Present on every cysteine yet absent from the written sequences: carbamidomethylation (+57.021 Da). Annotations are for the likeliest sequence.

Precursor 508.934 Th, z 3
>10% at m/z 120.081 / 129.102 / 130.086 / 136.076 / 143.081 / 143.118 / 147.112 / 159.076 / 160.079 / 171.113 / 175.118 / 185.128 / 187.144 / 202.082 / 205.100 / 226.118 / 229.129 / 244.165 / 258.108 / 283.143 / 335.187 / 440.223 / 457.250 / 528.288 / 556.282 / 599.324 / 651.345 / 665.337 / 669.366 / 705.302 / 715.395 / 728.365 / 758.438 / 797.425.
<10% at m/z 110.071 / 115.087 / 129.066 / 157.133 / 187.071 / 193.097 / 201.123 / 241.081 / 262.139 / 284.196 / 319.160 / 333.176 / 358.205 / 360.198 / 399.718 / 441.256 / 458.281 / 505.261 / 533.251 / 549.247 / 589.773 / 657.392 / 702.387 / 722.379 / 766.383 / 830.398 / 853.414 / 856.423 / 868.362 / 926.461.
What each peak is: y1 = 175.118; y3 = 360.198; y4 = 457.250; y4++ = 229.129; y5 = 528.288; y6 = 599.324; y7 = 728.365; y8 = 856.423; b5 = 441.256; b6 = 556.282; b7 = 669.366; b7++ = 335.187; b8 = 797.425; b9 = 926.461; y4-NH3 = 440.223; internal-AA-CO = 115.087; internal-AA = 143.081; internal-PQ = 226.118; internal-QE = 258.108
Rank 1: ARGGVDLQEAAPQGR 0.99
Chemical formula: C62H105N23O22
Calculated monoisotopic mass: 1523.7805 Da
Bond coverage: 9 of 14
Taxon: Sparus aurata
Precursor neutral mass: 1523.780 Da

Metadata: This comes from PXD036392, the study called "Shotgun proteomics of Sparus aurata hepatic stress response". The sample is from Sparus aurata. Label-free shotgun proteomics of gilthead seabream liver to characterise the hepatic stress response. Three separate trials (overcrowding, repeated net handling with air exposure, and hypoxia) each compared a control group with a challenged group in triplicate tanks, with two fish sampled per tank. Sample details: material: liver; trial: overcrowding; time: 54 days. The proteins had been digested by trypsin. Mass spectrometer used: Q Exactive.